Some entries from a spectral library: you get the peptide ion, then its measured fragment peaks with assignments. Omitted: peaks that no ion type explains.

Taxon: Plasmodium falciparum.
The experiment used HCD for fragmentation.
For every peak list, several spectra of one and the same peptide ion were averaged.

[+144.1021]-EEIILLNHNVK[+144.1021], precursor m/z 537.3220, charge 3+
110.071  13% <Imm-H>
145.109  20% <whole tag>
252.110  5% <internal NH>
274.152  5% <b1>
274.187  14% <y1-NH3>
291.215  100% <y1>
390.283  45% <y2>
403.195  25% <b2>
487.300  15% <y3-NH3>
488.282  9% <a3>
504.326  67% <y3>
516.279  55% <b3>
531.317  21% <prec-H2O+++>
531.647  89% <prec-NH3+++>
553.819  10% <b8++>
601.373  7% <a4>
602.329  6% <b9-NH3++>
610.841  11% <b9++>
629.363  73% <b4>
641.385  20% <y4>
738.401  6% <y5-NH3>
742.448  39% <b5>
755.430  10% <y5>
855.530  10% <b6>
969.573  6% <b7>
Match confidence: near certain, 99%

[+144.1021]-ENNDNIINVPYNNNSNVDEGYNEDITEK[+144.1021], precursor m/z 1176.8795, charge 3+
136.076  34% <Imm-Y>
145.109  22% <whole tag>
200.140  11% <internal NI-CO>
202.083  12% <internal NS>
216.099  9% <internal NE-CO>
226.083  7% <internal NE-H2O>
228.135  15% <internal NI>
229.094  29% <internal NN>
230.079  16% <internal ND>
233.129  12% <internal PY-CO>
244.094  8% <internal NE>
261.124  9% <internal PY>
291.216  76% <y1>
344.121  7% <internal NND>
375.168  16% <internal PYN>
402.249  9% <y2-H2O>
420.259  20% <y2>
489.208  10% <internal PYNN>
502.239  13% <b3>
521.307  59% <y3>
603.255  8% <internal PYNNN>
617.268  46% <b4>
634.393  27% <y4>
690.289  7% <internal PYNNNS>
703.317  9% <a5>
714.286  18% <b5-NH3>
731.311  100% <b5>
749.419  18% <y5>
816.401  19% <a6>
827.373  7% <b6-NH3>
844.395  97% <b6>
860.450  7% <y6-H2O>
878.467  12% <y6>
957.481  41% <b7>
992.510  21% <y7>
1054.501  16% <b8-NH3>
1071.524  53% <b8>
1153.562  7% <b9-NH3>
1155.570  9% <y8>
1170.592  43% <b9>
1212.592  22% <y9>
1324.618  7% <y10-NH3>
1341.633  9% <y10>
1456.666  18% <y11>
Match confidence: near certain, 99%

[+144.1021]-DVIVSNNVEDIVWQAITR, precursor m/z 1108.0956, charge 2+
101.071  6% <Imm-Q>
145.109  15% <whole tag>
175.119  12% <y1>
201.124  10% <internal VE-CO>
229.118  6% <internal VE>
260.138  38% <b1>
331.211  15% <a2>
343.162  15% <internal NVE>
359.207  88% <b2>
444.296  17% <a3>
472.291  100% <b3>
571.360  28% <b4>
588.345  10% <y5>
774.428  7% <y6>
779.404  10% <y13++>
873.498  5% <y7>
986.581  26% <y8>
1101.607  7% <y9>
1229.630  4% <b10>
1230.645  23% <y10>
1443.739  6% <y12>
1557.801  11% <y13>
1644.825  16% <y14>
1743.907  6% <y15>
Match confidence: near certain, 99%